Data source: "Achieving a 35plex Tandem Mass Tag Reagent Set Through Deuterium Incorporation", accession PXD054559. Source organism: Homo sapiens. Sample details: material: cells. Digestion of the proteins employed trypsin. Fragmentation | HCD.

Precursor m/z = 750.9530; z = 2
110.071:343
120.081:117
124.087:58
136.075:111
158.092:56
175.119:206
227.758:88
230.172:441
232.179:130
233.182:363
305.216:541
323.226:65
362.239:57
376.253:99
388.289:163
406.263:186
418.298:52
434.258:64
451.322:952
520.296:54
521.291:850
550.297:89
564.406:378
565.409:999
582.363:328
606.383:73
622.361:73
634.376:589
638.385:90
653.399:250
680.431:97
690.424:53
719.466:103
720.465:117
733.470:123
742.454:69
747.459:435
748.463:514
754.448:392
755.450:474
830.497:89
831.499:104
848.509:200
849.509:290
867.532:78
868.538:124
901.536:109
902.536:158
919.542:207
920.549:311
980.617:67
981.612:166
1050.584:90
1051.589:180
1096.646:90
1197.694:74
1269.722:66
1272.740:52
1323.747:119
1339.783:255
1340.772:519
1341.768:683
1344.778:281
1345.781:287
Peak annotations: 305.216 (intact tag); 406.263 (b1+); 451.322 (y1+); 521.291 (b2+); 582.363 (y2+); 606.383 (a3+); 634.376 (b3+); 653.399 (y3+); 719.466 (a4+); 747.459 (b4+); 754.448 (y4+); 830.497 (b5-H2O+); 848.509 (b5+); 867.532 (y5+); 901.536 (b6-H2O+); 919.542 (b6+); 980.617 (y6+); 1050.584 (b7+)
Match: [+304.2071]-TDLITAMK[+304.2071]
Posterior probability: 0.99
PTMs: a TMTpro tag on the N-terminus and a TMTpro tag on K8
Chemical formula: C54[13C]14H119N11[15N]4O19S
Monoisotopic mass: 1499.8878 Da
Precursor error: +2.4 ppm
Explained intensity: 37%
Bonds covered: 7 of 7
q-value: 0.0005